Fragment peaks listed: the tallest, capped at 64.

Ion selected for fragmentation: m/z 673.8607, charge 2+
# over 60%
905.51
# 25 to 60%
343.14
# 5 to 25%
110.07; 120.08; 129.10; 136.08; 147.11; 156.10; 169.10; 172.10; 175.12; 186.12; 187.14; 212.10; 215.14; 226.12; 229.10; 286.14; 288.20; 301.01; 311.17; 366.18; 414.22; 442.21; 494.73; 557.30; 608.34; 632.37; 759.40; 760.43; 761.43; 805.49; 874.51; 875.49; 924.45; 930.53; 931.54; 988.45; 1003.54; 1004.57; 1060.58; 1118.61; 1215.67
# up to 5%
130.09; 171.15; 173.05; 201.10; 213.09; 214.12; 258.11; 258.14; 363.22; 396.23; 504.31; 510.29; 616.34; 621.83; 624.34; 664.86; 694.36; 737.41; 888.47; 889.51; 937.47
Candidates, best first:
1) MPNVPTLNFK(+58.01)K | leaning
Measured neutral mass: 1345.707 Da
Peaks accounted for: 147.11 -> y1, 905.51 -> y7, 1004.57 -> y8, 1118.61 -> y9, 1215.67 -> y10, 608.34 -> y10²⁺, 229.10 -> b2, 343.14 -> b3, 442.21 -> b4, 129.10 -> y1-H2O, 130.09 -> y1-NH3, 888.47 -> y7-NH3, 201.10 -> a2, 414.22 -> a4, 311.17 -> int(PNV), 759.40 -> int(PTLNFK(+58.01)), 120.08 -> F immonium

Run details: The material is from Frankliniella sp. BIOUG14947-G11. Conditions of this sample: material: whole insect; extract: anti-lactyllysine immunoaffinity enrichment. The digest was prepared with trypsin. Fragmentation was carried out by HCD, with Q Exactive HF as the instrument.